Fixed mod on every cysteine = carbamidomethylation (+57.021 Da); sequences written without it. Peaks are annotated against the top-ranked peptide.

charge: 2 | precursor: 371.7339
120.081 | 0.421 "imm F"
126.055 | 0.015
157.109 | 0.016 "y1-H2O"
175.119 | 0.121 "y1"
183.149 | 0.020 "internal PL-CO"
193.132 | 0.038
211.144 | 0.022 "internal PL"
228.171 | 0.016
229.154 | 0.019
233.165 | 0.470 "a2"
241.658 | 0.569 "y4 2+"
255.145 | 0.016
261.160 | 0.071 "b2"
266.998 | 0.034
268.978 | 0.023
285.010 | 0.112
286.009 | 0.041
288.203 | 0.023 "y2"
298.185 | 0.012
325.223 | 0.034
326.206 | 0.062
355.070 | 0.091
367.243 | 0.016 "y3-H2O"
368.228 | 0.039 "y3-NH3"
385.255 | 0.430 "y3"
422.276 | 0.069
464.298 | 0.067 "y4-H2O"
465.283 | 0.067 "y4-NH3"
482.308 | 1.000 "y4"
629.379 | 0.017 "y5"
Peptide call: LFPPLR (near certain, 99%)
Chemical formula: C37H59N9O7 | Error: -0.7 ppm | Backbone bonds with an ion: 5 of 5 | Precursor neutral mass: 741.453 Da

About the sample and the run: organism=Homo sapiens. Peptide fragmentation: HCD.